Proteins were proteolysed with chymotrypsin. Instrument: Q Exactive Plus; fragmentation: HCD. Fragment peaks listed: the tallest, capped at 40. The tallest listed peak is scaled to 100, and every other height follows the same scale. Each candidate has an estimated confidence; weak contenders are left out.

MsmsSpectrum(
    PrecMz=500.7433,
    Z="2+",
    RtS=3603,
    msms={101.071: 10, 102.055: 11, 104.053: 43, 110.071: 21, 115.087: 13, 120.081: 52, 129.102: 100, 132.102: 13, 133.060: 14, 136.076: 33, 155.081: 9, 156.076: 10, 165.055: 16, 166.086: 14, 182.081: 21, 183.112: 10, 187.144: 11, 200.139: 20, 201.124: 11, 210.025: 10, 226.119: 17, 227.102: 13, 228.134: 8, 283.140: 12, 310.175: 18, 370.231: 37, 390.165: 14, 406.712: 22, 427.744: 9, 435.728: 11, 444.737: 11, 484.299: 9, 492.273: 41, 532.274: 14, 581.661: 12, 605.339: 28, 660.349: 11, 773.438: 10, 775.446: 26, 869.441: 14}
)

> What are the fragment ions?
| m/z | ion |
|---|---|
| 102.06 | imm(E) |
| 104.05 | imm(M) |
| 136.08 | imm(Y) |
| 182.08 | y1+ |
| 310.18 | y2+ |
| 406.71 | y6++ |
| 869.44 | y7+ |

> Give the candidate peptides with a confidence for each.
1) MGPEYIKY (prob. 99%)

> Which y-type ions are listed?
y1, y2, y6 and y7.

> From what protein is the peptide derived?
Thioredoxin-related transmembrane protein 2 (TMX2, Q9Y320), residues 133 to 140.

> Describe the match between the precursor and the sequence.
Error -1.5 ppm vs. calculated m/z 500.7441.